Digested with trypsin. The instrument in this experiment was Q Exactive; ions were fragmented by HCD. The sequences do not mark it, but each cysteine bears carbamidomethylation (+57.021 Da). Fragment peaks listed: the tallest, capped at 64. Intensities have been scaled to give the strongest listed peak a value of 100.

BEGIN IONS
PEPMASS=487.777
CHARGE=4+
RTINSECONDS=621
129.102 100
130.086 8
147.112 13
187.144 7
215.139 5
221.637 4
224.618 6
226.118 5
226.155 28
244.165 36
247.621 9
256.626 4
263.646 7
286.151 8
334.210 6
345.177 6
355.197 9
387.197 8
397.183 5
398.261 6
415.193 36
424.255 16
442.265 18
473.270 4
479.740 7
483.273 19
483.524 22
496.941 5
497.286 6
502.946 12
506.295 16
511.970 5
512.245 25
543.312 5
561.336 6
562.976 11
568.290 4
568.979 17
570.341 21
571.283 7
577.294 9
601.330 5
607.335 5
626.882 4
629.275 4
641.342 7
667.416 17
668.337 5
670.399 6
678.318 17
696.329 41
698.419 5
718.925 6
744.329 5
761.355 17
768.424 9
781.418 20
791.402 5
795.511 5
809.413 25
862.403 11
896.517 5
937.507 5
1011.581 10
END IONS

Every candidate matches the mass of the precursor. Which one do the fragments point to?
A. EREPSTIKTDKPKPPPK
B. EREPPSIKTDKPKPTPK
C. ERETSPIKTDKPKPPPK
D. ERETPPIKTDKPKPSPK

Candidate B: EREPPSIKTDKPKPTPK.

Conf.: very strong
Ions assigned: y1-H2O at 129.102; b6 at 696.329; y2 at 244.165; b3 at 415.193; y2-H2O at 226.155; b4 at 512.245; b7 at 809.413; precursor-NH3 4+ at 483.524; y10 2+ at 570.341; a7 at 781.418; precursor-H2O 4+ at 483.273; y4 at 442.265; b6-H2O at 678.318; y6 at 667.416; b15 3+ at 568.979; y9 2+ at 506.295; y4-H2O at 424.255; y1 at 147.112; b13 3+ at 502.946; y9 at 1011.581; b4-H2O 2+ at 247.621; b10 2+ at 577.294; y1-NH3 at 130.086; a3 at 387.197; b2 at 286.151; b11 2+ at 641.342; y12 2+ at 670.399; y6 2+ at 334.210; y9-H2O 2+ at 497.286; y7 2+ at 398.261; y13 2+ at 718.925; int(KTD) at 345.177; y10-H2O 2+ at 561.336; y14 3+ at 511.970; b7-H2O at 791.402; a6 at 668.337; b3-H2O at 397.183; y7 at 795.511; b16 3+ at 601.330; b8 at 937.507; int(KTDK) at 473.270; y11 2+ at 626.882; b10-H2O 2+ at 568.290; y4 2+ at 221.637; b4 2+ at 256.626